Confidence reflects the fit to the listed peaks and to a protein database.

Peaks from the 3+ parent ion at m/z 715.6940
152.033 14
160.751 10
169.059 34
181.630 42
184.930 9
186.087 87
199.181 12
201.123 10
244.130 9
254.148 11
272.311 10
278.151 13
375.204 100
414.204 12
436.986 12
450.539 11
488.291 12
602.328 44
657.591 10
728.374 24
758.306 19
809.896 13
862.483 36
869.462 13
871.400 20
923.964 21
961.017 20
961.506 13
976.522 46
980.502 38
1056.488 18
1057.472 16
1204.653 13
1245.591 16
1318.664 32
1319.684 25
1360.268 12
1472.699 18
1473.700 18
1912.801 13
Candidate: GQIDLYHNDINFLNLPMK
Probability correct: 99%
Modifications: none
Chemical formula: C97H149N25O28S
Calculated monoisotopic mass: 2144.0725 Da
Precursor mass error: -5.7 ppm
Share of listed intensity explained: 60%
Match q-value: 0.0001
From protein: Putative uncharacterized protein YLR173W (YLR173W, Q06247)
Position in protein: 506-523
Protein's organism: Saccharomyces cerevisiae
Measured neutral mass: 2144.060 Da
Stretches of unproven order: G1-Q2, F12-L13, M17-K18
Labelled peaks: 375.204 y3, 186.087 b2, 976.522 y8, 602.328 y5, 980.502 y16(2+), 862.483 y7, 169.059 b2-NH3, 1318.664 y11, 728.374 y12(2+), 923.964 y15(2+), 1056.488 b9, 278.151 y2, 1204.653 y10, 809.896 y13(2+), 414.204 b4, 488.291 y4

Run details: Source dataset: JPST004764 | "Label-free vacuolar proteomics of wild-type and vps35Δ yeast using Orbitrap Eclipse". The sample is from Saccharomyces cerevisiae. The sample: strain: BY4741; material: isolated vacuoles; genotype: vps35 deletion; time: stationary phase. Digestion protease: trypsin. The mass spectrometer used was Orbitrap Eclipse, with HCD as the fragmentation method.